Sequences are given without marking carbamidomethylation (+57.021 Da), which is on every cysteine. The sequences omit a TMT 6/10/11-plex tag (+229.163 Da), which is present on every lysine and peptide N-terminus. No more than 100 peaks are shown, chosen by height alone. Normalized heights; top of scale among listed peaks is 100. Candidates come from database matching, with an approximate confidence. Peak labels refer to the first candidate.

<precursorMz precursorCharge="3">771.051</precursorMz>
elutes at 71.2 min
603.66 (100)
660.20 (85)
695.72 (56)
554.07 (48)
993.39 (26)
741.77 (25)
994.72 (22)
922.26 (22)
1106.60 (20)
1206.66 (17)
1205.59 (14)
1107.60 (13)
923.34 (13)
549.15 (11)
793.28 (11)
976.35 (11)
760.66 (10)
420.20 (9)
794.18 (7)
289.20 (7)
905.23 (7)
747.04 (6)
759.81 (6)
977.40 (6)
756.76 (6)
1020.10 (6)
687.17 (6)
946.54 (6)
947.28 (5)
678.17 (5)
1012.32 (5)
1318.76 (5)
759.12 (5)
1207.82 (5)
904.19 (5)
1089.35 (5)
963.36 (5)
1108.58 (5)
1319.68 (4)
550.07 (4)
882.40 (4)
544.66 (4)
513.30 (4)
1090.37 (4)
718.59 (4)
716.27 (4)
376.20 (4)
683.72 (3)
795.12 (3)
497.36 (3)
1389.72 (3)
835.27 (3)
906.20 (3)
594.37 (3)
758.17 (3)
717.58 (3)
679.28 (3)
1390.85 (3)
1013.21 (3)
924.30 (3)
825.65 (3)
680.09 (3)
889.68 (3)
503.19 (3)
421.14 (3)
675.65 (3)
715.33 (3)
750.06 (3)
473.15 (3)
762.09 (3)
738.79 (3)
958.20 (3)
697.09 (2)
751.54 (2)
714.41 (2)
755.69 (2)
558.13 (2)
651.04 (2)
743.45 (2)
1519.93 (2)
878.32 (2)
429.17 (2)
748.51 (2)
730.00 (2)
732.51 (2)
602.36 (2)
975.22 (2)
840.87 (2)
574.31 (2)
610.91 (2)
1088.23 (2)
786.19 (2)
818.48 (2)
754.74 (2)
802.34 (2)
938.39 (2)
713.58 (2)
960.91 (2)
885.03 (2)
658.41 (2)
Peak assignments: 289.20 -> y2; 420.20 -> y3; 421.14 -> y3 isotope; 513.30 -> b3; 549.15 -> y4; 550.07 -> y4 isotope; 554.07 -> y9^2; 603.66 -> b9^2 or y10^2; 660.20 -> b10^2 or y11^2; 678.17 -> y5; 695.72 -> b11^2; 715.33 -> b5; 793.28 -> y6; 794.18 -> y6 isotope; 922.26 -> y7; 923.34 -> y7 isotope; 946.54 -> b15^2; 976.35 -> y8-NH3; 977.40 -> y8-NH3 isotope; 993.39 -> y8; 1106.60 -> b8 or y9; 1205.59 -> y10 or b9; 1389.72 -> b11; 1390.85 -> b11 isotope
Proposed sequence: VALSDYDLVLAEDEEMNR, confident
Modified residues: only the fixed ones | Chemical formula: C96[13C]4H160N23[15N]O36S | Theoretical neutral mass: 2310.1252 Da | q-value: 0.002 | Neutral mass: 2310.131 Da

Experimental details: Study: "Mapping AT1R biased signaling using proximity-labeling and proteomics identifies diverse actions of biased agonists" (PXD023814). The biological material was derived from Homo sapiens. Recorded for this sample: material: cells (streptavidin-enriched proximity-labeled proteins); genotype: doxycycline-inducible AT1R-APEX overexpression; extract: biotin-streptavidin enrichment; method: TMT multiplexed labeling, Orbitrap. The enzyme used for digestion was trypsin. The fragmentation method was CID. The fragment scans are low resolution (about ±0.5 m/z).